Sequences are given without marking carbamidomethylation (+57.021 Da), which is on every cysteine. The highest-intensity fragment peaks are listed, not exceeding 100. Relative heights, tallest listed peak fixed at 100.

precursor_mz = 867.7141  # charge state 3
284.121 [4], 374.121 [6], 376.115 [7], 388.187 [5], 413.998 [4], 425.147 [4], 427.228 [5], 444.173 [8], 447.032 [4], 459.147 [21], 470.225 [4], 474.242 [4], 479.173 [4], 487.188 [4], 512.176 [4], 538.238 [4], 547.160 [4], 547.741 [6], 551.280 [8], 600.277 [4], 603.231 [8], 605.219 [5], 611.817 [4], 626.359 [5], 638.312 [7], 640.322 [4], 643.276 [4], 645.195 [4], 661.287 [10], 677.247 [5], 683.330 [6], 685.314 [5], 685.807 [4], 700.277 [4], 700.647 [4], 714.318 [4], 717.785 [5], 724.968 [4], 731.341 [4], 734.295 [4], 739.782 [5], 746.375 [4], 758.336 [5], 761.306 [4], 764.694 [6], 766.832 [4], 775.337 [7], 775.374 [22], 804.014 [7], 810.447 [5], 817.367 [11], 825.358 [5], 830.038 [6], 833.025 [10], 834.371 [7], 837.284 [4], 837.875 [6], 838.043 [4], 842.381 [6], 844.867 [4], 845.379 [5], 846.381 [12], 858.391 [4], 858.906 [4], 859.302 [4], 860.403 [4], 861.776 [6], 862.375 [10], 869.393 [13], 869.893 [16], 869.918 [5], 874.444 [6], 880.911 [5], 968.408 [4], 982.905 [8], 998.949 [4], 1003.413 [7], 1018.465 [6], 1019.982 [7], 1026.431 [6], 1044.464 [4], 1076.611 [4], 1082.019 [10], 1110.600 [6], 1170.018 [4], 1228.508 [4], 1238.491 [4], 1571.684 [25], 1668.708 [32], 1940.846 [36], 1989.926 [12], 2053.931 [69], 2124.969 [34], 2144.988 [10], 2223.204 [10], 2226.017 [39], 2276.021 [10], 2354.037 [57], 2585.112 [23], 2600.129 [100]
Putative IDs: {"DMETALCLSHDFFCVHSEM[Oxidation]KK": "90%"}
Elemental formula: C110H169N29O36S4; Explained intensity: 33%; Cleavages seen: 9 of 20; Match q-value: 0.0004; Observed mass: 2600.120 Da; Order not fixed by the main ion series: D1-E3, C7-L8, S9-C14, E18-K21
Fragment matches: 551.280: y4; 638.312: y5; 775.374: y6; 388.187: y6^2; 874.444: y7; 834.371: y13^2; 1940.846: y15; 2053.931: y16; 2124.969: y17; 2226.017: y18; 376.115: b3; 661.287: b6; 810.447: y7-64; 825.358: y13-18^2; 1989.926: y16-64; 1018.465: y16-18^2; 459.147: b4-18; 643.276: b6-18; 1003.413: b9-18; 775.337: b13-18^2; 846.381: parent-64^3

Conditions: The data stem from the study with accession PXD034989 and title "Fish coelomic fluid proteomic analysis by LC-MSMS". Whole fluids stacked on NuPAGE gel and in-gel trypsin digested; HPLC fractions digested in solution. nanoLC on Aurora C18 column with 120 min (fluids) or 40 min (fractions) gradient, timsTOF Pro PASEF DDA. The sample was digested using trypsin. Tandem mass spectra were obtained on timsTOF Pro.